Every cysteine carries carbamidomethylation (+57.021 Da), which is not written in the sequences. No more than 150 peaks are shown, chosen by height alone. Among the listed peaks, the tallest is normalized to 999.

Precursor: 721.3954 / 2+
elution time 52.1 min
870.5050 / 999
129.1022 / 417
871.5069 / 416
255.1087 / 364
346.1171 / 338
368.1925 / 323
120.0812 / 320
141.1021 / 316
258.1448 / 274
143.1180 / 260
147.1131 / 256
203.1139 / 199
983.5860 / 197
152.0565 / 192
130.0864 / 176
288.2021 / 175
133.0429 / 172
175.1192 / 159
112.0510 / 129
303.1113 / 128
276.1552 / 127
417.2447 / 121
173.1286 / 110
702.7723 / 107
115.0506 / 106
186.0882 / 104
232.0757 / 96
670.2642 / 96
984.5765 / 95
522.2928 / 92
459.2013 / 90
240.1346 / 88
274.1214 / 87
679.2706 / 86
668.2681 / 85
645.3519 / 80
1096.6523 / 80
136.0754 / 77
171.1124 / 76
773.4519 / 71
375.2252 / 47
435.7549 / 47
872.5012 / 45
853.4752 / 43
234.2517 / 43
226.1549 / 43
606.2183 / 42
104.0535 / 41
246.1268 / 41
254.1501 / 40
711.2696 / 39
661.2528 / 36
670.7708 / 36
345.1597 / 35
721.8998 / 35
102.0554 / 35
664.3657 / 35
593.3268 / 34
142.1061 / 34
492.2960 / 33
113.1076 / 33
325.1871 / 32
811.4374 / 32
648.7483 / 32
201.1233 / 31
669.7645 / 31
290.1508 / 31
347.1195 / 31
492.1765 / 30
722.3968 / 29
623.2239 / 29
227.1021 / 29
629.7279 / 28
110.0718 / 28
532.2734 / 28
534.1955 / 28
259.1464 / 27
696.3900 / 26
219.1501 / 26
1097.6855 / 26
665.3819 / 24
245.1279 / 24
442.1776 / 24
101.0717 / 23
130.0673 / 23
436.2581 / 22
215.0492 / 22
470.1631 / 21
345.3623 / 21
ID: (carb)-AACLLPKLDELR (confidence 99%)
Modified residues: carbamylation on the N-terminus; Explained intensity: 37%; Bonds covered: 11 of 11
Fragment matches: 102.0554: imm E | 115.0506: b1 | 133.0429: imm C(cam) | 175.1192: y1 | 186.0882: b2 | 288.2021: y2 | 345.1597: int(ACL) | 346.1171: b3 | 347.1195: b3 13C | 417.2447: y3 | 435.7549: y7++ | 436.2581: y7++ 13C | 459.2013: b4 | 492.2960: y8++ | 532.2734: y4 | 645.3519: y5 | 664.3657: y11++ | 696.3900: int(PKLDEL) | 773.4519: y6 | 853.4752: y7-NH3 | 870.5050: y7 | 871.5069: y7 13C | 983.5860: y8 | 1096.6523: y9

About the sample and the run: The sample was prepared from Homo sapiens. Sample conditions: material: lung tissue; clinical group: lung squamous cell carcinoma tumor; method: label-free LC-MS/MS, Q Exactive, basic reversed-phase fractionation; fraction: bRPLC fraction 04. Digestion was done with trypsin. Fragmentation was done with HCD.